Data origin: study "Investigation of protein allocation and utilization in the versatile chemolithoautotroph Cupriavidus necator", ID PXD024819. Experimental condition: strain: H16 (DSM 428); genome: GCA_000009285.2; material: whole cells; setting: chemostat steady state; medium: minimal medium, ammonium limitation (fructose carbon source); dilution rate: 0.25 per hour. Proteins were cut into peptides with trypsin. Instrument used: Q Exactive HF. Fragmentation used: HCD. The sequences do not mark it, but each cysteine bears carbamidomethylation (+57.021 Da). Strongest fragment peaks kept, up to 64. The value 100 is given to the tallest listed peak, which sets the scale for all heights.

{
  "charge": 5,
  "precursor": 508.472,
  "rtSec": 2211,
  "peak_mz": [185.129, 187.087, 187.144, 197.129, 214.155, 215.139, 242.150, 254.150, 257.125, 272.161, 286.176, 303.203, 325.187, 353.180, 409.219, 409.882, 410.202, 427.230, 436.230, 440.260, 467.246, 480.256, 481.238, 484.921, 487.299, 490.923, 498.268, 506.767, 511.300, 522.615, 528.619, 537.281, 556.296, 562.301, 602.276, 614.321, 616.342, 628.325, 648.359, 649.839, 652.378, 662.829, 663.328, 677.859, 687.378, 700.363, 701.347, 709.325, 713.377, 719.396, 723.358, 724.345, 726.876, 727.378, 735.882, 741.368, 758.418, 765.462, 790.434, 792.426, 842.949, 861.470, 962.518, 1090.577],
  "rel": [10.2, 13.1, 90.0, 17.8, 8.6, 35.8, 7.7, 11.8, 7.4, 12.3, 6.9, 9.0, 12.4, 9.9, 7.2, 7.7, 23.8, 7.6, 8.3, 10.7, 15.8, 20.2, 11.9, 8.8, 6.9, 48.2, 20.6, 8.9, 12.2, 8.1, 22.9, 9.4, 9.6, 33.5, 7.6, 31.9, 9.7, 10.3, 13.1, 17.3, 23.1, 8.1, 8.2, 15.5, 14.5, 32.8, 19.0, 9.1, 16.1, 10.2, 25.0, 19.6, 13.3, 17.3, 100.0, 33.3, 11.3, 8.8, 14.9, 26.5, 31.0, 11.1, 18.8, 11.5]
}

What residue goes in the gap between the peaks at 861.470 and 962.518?
The observed gap, 101.048, agrees with the residue mass of threonine (T), 101.048.

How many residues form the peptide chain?
Its length is 26 residues.

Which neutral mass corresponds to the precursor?
Evaluating 5 × (m/z − 1.00728) gives 2537.324 Da.

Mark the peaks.
185.129: internal-LA
187.144: internal-IT-CO
197.129: internal-IT-H2O
214.155: a2
215.139: internal-IT
242.150: b2
254.150: internal-GIT-H2O
257.125: internal-GAGA
272.161: internal-GIT
286.176: y3-NH3
303.203: y3
353.180: b4-NH3
409.219: b5-H2O
409.882: y12+++
410.202: b5-NH3
427.230: b5
440.260: y4
467.246: y14+++
480.256: b6-H2O
481.238: b6-NH3
490.923: y15+++
498.268: b6
511.300: y5
528.619: y16+++
537.281: y11-NH3++
562.301: y17+++
614.321: y12++
648.359: y6
649.839: y13++
700.363: y14++
713.377: a8
719.396: y7
723.358: b8-H2O
724.345: b8-NH3
726.876: y15-H2O++
727.378: y15-H2O++ iso1
735.882: y15++
741.368: b8
790.434: y8
792.426: y16++
842.949: y17++
861.470: y9
962.518: y10
1090.577: y11

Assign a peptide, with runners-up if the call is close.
{"QLGAGAWGITLATAHQTAAAHAHGVK": "very strong"}